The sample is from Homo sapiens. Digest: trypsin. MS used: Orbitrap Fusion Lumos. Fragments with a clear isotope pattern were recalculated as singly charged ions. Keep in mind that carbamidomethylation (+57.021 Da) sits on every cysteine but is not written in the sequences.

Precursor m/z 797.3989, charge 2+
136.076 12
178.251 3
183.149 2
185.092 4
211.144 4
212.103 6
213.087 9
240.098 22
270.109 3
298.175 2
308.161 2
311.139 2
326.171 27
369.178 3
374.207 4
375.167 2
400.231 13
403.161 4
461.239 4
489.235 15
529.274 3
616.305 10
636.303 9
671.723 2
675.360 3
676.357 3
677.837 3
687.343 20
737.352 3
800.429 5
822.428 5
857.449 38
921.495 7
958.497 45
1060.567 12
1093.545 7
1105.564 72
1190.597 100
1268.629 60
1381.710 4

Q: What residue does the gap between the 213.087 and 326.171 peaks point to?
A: The two peaks differ by 113.084; this matches leucine or isoleucine (L/I), residue mass 113.084.

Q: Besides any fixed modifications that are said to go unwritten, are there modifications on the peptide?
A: No, none.

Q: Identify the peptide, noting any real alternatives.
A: DPIYFTGLASEPGAR
ID confidence: 99%

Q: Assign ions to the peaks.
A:
y(4): 400.231
y(5): 529.274
y(6): 616.305
y(7): 687.343
y(8): 800.429
y(9): 857.449
y(10): 958.497
y(11): 1105.564
y(12): 1268.629
y(13): 1381.710
b(2): 213.087
b(3): 326.171
b(4): 489.235
b(5): 636.303
b(6): 737.352
b(3)-H2O: 308.161
a(2): 185.092
a(3): 298.175
a(4): 461.239
int PI-CO: 183.149
int PI: 211.144
int YF: 311.139
int PIY: 374.207
Y immonium: 136.076

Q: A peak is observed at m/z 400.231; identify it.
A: At m/z 400.231 the ion is y(4), which denotes the last 4 residues (PGAR), charge 1+.

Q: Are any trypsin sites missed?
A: No site was missed.

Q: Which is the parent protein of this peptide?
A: Sortilin (SORT1, Q99523), residues 565 to 579.

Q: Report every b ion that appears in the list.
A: b2, b3, b4, b5 and b6.